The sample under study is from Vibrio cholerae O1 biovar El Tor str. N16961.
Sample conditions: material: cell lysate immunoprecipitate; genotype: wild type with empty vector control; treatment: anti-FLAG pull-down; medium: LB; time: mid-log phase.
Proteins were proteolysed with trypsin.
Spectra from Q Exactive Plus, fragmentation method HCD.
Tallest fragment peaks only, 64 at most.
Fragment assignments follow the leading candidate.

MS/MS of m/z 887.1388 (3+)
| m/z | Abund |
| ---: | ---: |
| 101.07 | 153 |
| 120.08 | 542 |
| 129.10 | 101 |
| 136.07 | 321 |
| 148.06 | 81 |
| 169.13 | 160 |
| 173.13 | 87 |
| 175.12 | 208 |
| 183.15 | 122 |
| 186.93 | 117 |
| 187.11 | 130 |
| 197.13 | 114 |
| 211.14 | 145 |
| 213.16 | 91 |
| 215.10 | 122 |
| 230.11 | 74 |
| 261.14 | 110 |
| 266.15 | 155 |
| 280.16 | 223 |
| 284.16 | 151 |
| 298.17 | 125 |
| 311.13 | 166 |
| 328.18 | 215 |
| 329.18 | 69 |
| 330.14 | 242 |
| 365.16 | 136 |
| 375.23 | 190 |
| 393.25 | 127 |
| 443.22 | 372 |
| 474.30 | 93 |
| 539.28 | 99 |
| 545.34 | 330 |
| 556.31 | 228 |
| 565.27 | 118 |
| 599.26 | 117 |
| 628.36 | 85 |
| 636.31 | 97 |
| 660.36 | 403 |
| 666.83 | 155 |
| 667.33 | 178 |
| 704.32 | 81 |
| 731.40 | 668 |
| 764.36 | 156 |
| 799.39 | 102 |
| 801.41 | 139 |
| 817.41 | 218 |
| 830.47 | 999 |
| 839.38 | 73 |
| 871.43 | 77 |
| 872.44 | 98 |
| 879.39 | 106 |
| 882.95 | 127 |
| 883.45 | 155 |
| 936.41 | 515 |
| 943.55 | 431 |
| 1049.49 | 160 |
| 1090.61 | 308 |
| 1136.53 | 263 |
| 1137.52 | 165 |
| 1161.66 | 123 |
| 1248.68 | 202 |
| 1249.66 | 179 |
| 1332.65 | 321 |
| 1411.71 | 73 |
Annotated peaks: y1 +R = 175.12 | y3 +TV = 375.23 | y4 +V = 474.30 | y5 +A = 545.34 | y6 +D = 660.36 | y7 +A = 731.40 | y8 +V = 830.47 | y9 +I = 943.55 | y10 +F = 1090.61 | y11 +A = 1161.66 | y12 +S = 1248.68 | b3 +NSQ = 330.14 | b4 +L = 443.22 | b5 +I = 556.31 | b13 = 1411.71 | b5-NH3 = 539.28 | b8-NH3 = 871.43 | int(IV) = 213.16 | int(SQL) = 329.18 | Imm-Q = 101.07 | Imm-F = 120.08 | Imm-Y = 136.07
Leading candidate: NSQLIGQFGVGFYSAFIVADAVTVR
How sure: 0.99
Also possible: none
Formula: C123H187N31O35
Calculated mass: 2658.3806 Da
Cleavages seen: 14 of 24
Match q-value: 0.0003
Protein match: Chaperone protein HtpG (htpG, P22359)
Location: 121-145
Species: Vibrio cholerae
Neutral mass: 2658.395 Da
Order taken from the database: N1-Q3, G6-Y13, T23-V24